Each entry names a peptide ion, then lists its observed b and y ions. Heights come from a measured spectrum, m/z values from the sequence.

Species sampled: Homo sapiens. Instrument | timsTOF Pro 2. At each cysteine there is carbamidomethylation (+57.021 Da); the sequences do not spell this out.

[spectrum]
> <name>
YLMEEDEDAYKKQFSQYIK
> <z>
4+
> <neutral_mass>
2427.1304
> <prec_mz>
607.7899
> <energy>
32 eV
277.155(667) = b2
551.319(294) = y4
638.351(582) = y5
666.869(248) = y10++
702.388(634) = y11++
759.901(359) = y12++
781.307(235) = b6
785.419(392) = y6
824.422(804) = y13++
881.936(1000) = y14++
913.478(477) = y7
946.457(575) = y15++
1010.979(333) = y16++
1041.573(59) = y8
1076.499(405) = y17++
1169.668(314) = y9

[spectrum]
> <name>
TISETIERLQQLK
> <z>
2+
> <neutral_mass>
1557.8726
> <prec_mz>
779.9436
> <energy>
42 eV
302.171(1000) = b3
431.214(808) = b4
629.398(636) = y5
645.345(444) = b6
930.489(626) = b8
1128.674(323) = y9
1299.690(909) = b11
1344.748(646) = y11

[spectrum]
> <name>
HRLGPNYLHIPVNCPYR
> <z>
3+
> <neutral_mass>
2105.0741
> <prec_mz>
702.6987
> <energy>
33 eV
453.219(423) = y7++
476.262(615) = b8++
544.791(1000) = b9++
578.290(615) = y9++
601.333(513) = b10++
808.377(289) = y6
905.430(801) = y7
906.964(487) = y15++
951.516(385) = b8
1018.514(308) = y8
1088.575(667) = b9
1155.573(301) = y9
1201.659(173) = b10